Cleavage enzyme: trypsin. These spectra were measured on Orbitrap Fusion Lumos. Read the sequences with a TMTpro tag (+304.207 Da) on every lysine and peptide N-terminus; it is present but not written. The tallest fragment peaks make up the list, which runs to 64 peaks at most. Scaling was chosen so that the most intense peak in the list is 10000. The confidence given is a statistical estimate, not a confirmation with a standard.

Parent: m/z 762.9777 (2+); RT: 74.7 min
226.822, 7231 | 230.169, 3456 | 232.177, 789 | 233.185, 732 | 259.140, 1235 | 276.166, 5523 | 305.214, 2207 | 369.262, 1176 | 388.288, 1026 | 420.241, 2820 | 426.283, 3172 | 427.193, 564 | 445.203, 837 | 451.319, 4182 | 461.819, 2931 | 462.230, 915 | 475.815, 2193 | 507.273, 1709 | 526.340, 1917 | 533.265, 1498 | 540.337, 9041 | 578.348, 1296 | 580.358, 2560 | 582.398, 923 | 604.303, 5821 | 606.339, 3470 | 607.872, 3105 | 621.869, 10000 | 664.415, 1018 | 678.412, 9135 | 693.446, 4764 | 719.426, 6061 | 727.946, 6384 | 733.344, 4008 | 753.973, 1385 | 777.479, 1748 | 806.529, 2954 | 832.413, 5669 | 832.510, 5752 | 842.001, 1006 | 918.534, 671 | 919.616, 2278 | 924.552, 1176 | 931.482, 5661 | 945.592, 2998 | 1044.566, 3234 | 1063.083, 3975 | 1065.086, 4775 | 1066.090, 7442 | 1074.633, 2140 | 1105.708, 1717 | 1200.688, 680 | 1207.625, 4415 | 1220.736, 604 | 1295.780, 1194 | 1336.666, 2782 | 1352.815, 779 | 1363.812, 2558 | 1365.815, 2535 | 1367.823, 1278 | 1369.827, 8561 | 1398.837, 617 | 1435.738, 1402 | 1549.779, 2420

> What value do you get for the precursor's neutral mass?
1523.941 Da, the result of (m/z minus 1.00728) times 2.

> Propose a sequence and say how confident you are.
DSVLLLEK (prob. 99%)

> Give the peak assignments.
305.214 → intact tag
420.241 → b1
451.319 → y1
507.273 → b2
578.348 → a3
580.358 → y2
606.339 → b3
693.446 → y3
719.426 → b4
753.973 → precursor-18^2
806.529 → y4
832.510 → b5
919.616 → y5
945.592 → b6
1074.633 → b7
1105.708 → y7
Probably mixed in: KNVEYLVVEAAGETR (3+), giving y2 276.166, y4 462.230, y5 533.265, y6 604.303, y7 733.344, y8 832.413, y9 931.482, y10 1044.566, y11 1207.625, y12 1336.666, y13 1435.738, y14 1549.779